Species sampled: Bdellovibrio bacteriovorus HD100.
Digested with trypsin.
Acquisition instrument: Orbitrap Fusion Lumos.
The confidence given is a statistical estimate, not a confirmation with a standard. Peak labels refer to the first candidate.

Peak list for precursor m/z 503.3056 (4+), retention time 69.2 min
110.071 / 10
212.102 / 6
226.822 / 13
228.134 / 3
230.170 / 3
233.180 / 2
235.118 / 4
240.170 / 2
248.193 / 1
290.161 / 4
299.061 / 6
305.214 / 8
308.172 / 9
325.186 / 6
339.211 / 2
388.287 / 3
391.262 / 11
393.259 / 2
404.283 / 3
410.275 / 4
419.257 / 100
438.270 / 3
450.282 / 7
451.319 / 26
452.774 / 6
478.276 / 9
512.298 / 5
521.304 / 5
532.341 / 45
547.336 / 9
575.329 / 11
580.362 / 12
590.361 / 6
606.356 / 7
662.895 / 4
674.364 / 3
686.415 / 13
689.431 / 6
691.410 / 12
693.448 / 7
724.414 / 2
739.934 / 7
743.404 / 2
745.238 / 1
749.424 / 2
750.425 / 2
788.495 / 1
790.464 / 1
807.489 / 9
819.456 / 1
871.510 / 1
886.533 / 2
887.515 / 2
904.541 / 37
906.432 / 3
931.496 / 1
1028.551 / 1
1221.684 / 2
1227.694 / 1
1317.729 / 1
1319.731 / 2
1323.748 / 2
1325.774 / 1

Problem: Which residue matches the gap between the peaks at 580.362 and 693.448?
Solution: Observed difference: 113.086. Matching residue: leucine or isoleucine (L/I). Residue mass: 113.084.

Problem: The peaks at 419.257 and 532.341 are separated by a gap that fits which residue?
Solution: It works out to 113.084, which fits leucine or isoleucine (L/I) (residue mass 113.084).

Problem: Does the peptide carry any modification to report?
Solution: Yes, this peptide has a TMTpro tag on the N-terminus and a TMTpro tag on K13.

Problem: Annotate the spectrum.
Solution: y1 +K(+304.21) at 451.32; y2 +E at 580.36; y3 +L at 693.45; y4 +N at 807.49; y5 +P at 904.54; y5++ at 452.77; y6++ +H at 521.30; y8++ +GL at 606.36; y9++ +I at 662.90; y10++ +G at 691.41; y11++ +P at 739.93; b1 +(+304.21)-N at 419.26; b2 +L at 532.34; b4 +PG at 686.42; y4-NH3 at 790.46; y5-H2O at 886.53; y5-NH3 at 887.52; y6-H2O++ at 512.30; a1 at 391.26; internal PN at 212.10; internal NL at 228.13; internal HP at 235.12; internal GLH at 308.17; internal PNL at 325.19; internal PGIGL at 438.27; internal PGIGLH at 575.33; immonium H at 110.07; cleaved tag at 305.21

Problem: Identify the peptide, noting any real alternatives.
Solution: (+304.21)-NLPGIGLHPNLEK(+304.21)
P(correct): 99%
Alternative assignments: n/a